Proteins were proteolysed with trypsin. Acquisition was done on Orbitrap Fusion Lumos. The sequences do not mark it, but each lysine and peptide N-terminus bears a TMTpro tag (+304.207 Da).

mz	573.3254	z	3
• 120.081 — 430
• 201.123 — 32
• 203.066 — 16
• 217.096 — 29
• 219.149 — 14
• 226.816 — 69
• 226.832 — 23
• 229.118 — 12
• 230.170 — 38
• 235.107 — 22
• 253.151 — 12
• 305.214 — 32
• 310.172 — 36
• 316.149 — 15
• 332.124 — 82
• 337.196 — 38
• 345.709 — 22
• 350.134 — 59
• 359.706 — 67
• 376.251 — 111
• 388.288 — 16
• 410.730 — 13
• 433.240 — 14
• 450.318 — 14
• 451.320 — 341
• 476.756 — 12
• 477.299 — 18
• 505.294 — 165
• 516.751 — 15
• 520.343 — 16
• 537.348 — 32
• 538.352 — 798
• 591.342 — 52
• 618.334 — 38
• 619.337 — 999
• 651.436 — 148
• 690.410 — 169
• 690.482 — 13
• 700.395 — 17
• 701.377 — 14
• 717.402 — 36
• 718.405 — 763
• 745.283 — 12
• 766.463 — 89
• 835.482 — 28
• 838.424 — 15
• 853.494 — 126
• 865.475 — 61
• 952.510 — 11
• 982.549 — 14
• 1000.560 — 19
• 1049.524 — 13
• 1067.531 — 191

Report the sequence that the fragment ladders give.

The precursor ion at m/z 573.3254 carries charge 3+, so its neutral mass is 1716.954 Da.

y ladder (C-terminus first), start = water + proton (19.018):
y1 451.320: +432.302 = K(+304.21)
y2 538.352: +87.032 = S
y3 651.436: +113.084 = L/I
y4 766.463: +115.027 = D
y5 853.494: +87.031 = S
y6 1000.560: +147.066 = F
From the last y ion to the whole peptide (MH+): 717.40 = a stretch that the mass alone does not identify

b ions: N-terminus first, starting mass one proton (1.007):
b1 376.251: +375.244 = A with the terminal +304.21
b2 505.294: +129.043 = E
b3 619.337: +114.043 = N
b4 718.405: +99.068 = V
b5 865.475: +147.070 = F
b6 952.510: +87.035 = S
b7 1067.531: +115.021 = D
Interval from the last b ion to the full peptide (MH+ less H2O): 632.42 = a stretch that the mass alone does not identify

We match the spectrum to AENVFSDLSK, calculated mass 1716.954 Da. Telling L from I takes more than these masses.

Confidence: 0.99
Peak annotations: 619.337 [b3]; 538.352 [y2]; 718.405 [b4]; 120.081 [immonium F]; 451.320 [y1]; 1067.531 [b7]; 690.410 [a4]; 505.294 [b2]; 651.436 [y3]; 853.494 [y5]; 376.251 [b1]; 766.463 [y4]; 332.124 [internal FSD-H2O]; 865.475 [b5]; 350.134 [internal FSD]; 591.342 [a3]; 201.123 [internal LS]; 305.214 [tag ion]; 217.096 [internal FS-H2O]; 835.482 [y5-H2O]; 235.107 [internal FS]; 1000.560 [y6]; 477.299 [a2]; 700.395 [b4-H2O]; 520.343 [y2-H2O]; 203.066 [internal SD]; 316.149 [internal SDL]; 982.549 [y6-H2O]; 701.377 [b4-NH3]; 1049.524 [b7-H2O]; 229.118 [internal DL]; 952.510 [b6]